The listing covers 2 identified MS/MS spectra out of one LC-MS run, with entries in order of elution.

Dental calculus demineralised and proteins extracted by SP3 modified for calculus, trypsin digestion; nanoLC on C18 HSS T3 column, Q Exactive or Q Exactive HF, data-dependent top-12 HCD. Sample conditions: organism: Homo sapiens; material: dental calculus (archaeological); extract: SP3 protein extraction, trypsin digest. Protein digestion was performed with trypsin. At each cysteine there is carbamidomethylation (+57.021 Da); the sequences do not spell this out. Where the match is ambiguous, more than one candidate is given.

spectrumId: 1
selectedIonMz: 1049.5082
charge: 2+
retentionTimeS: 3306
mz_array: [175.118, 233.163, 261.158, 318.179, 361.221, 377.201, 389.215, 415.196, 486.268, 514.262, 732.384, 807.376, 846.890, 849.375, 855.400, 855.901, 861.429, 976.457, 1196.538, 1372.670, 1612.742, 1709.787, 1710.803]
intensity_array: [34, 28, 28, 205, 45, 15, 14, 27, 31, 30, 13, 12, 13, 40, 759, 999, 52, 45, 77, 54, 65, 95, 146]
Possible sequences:
#1 LFGAPPGYVGYDEGGQLTEK [0.90]
Precursor mass error: -1.7 ppm
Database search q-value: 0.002
Peak assignments:
233.163 a2
261.158 b2
318.179 b3
361.221 a4
377.201 y3
389.215 b4
415.196 internal-PPGY
486.268 b5
514.262 internal-PPGYV
732.384 y7
846.890 y16-NH3++
855.400 y16++
855.901 y16++ M+1
861.429 y8
976.457 y9
1196.538 y11
1612.742 y15
1709.787 y16
1710.803 y16 M+1

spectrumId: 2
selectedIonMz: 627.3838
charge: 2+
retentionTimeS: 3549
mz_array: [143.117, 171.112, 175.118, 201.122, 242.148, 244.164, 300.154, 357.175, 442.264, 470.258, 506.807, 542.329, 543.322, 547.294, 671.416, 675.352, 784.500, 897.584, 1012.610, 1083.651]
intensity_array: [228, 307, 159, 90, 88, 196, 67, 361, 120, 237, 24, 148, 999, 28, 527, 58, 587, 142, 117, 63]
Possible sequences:
#1 GLADILKPALSR [0.99]
Precursor mass error: +2.2 ppm
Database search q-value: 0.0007
Peak assignments:
143.117 a2
171.112 b2
175.118 y1
201.122 internal-LS
242.148 b3
300.154 internal-LAD
357.175 b4
442.264 a5
470.258 b5
506.807 y9++
542.329 y10++
543.322 y5
671.416 y6
784.500 y7
897.584 y8
1012.610 y9
1083.651 y10